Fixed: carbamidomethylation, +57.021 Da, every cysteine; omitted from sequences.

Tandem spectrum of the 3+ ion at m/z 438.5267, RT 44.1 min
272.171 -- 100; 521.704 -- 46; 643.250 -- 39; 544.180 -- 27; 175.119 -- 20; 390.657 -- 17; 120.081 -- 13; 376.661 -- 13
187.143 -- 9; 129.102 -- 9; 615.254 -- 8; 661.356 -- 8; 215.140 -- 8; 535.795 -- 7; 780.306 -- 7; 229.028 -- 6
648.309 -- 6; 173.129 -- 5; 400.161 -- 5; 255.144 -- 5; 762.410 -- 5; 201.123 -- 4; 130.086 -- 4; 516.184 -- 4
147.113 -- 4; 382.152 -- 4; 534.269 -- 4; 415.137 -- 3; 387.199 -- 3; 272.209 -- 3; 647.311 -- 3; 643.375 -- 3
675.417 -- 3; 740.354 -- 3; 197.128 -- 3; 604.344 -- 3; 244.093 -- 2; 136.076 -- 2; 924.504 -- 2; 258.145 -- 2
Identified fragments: 175.119 -> y1 +R | 272.171 -> y2 +P | 387.199 -> y3 +D | 400.161 -> b7++ | 521.704 -> b9++ +QD | 255.144 -> y2-NH3 | 244.093 -> internal QD | 120.081 -> F immonium
Peptide matches:
1. [Gln->pyro-Glu]-QFGSVCHQDPR | very likely
Modified residues: cyclisation to pyroglutamate on the N-terminus
Chemical formula: C55H80N18O18S
Theoretical neutral mass: 1312.5619 Da
Error: -2.7 ppm
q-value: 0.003
Species: Homo sapiens
Measured neutral mass: 1312.558 Da
Order not fixed by the main ion series: Q1-H7

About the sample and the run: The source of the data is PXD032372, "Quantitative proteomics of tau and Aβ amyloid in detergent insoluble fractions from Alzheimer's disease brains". The sample derives from Homo sapiens. Experimental condition: material: frontal cortex; clinical group: Alzheimer's disease. Protease used: trypsin. The instrument in this experiment was Orbitrap Eclipse; ions were fragmented by HCD.